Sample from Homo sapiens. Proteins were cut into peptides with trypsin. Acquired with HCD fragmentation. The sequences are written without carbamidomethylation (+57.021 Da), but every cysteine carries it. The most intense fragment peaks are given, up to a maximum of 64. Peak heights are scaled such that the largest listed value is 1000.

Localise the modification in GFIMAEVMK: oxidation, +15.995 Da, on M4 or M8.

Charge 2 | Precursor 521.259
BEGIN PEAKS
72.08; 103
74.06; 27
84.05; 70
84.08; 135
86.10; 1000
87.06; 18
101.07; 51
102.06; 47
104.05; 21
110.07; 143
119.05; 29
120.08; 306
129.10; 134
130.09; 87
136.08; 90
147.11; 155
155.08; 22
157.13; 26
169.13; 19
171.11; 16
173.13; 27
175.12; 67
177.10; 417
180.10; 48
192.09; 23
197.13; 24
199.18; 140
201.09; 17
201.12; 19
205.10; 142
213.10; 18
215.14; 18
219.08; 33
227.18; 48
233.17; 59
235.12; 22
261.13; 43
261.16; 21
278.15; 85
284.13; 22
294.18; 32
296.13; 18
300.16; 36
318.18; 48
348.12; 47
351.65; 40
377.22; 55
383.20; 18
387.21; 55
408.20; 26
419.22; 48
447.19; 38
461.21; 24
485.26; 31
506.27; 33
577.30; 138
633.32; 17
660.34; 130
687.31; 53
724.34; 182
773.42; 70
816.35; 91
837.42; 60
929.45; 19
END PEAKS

The signal assigned to y2 at 278.15, y3 at 377.22 and y5 at 577.30 is compatible with M4 and not with M8. The modification lies on M4, hence GFIM(+15.99)AEVMK.

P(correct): 0.99
Ion assignments:
- y1, 147.11
- y2, 278.15
- y3, 377.22
- y4, 506.27
- y5, 577.30
- y6, 724.34
- y7, 837.42
- y7^2, 419.22
- b2, 205.10
- b3, 318.18
- y1-H2O, 129.10
- y1-NH3, 130.09
- y2-NH3, 261.13
- y6-CH4SO, 660.34
- y7-CH4SO, 773.42
- y7-CH4SO^2, 387.21
- a2, 177.10
- int. AE, 201.09
- int. M(+15.99)A, 219.08
- int. FI-CO, 233.17
- int. FI, 261.16
- int. AEV, 300.16
- int. M(+15.99)AE, 348.12
- int. FIM(+15.99), 408.20
- int. M(+15.99)AEV, 447.19
- int. IM(+15.99)AE, 461.21
- V immonium, 72.08
- E-H2O immonium, 84.05
- K-NH3 immonium, 84.08
- L/I immonium, 86.10
- E immonium, 102.06
- M immonium, 104.05
- F immonium, 120.08